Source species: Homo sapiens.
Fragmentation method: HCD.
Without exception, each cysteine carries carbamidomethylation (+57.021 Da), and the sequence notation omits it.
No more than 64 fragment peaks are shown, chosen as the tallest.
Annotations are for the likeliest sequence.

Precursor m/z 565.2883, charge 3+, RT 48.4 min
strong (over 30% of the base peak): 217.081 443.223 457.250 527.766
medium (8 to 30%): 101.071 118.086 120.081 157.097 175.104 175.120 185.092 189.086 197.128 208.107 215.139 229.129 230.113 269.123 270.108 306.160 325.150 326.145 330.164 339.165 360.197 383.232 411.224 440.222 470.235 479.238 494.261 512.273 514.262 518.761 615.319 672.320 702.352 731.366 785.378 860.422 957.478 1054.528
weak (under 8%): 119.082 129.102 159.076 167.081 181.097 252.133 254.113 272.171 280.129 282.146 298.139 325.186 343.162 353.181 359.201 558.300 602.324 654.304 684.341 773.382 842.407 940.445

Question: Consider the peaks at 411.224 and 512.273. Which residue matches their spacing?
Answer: The two peaks differ by 101.049; this matches threonine (T), residue mass 101.048.

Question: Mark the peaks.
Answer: 527.77 -> y11++, 457.25 -> y4+, 702.35 -> y7+, 518.76 -> y11-H2O++, 957.48 -> y10+, 229.13 -> y4++, 615.32 -> y6+, 175.12 -> y1+, 101.07 -> imm(Q), 494.26 -> b5-H2O+, 215.14 -> internal LT, 860.42 -> y9+, 512.27 -> b5+, 411.22 -> b4+, 470.24 -> y10-H2O++, 360.20 -> y3+, 479.24 -> y10++, 440.22 -> y4-NH3+, 197.13 -> internal LT-H2O, 383.23 -> a4+, 230.11 -> internal TQ, 157.10 -> internal PS-CO, 185.09 -> internal PS, 1054.53 -> y11+, 282.15 -> internal PPS, 280.13 -> b3-H2O+, 298.14 -> b3+, 773.38 -> y8+, 343.16 -> y7-NH3++, 353.18 -> internal PPSA, 167.08 -> internal PS-H2O, 558.30 -> y5+, 842.41 -> y9-H2O+, 684.34 -> y7-H2O+, 159.08 -> internal SA, 940.45 -> y10-NH3+

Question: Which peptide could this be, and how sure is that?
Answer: (pyro)-QSVLTQPPSASGTPGQR [very high]

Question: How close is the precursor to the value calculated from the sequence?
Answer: Expected m/z 565.2883; deviation 0.0 ppm.

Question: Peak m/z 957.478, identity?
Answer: Ion: y10+. m/z: 957.478. Corresponds to the last 10 residues (PSASGTPGQR), charge 1+.

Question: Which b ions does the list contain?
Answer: b3, b4 and b5.

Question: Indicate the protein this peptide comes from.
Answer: Immunoglobulin lambda variable 1-44 (IGLV1-44, P01699), residues 20 to 36; the same sequence is also encoded elsewhere (other genes: 1).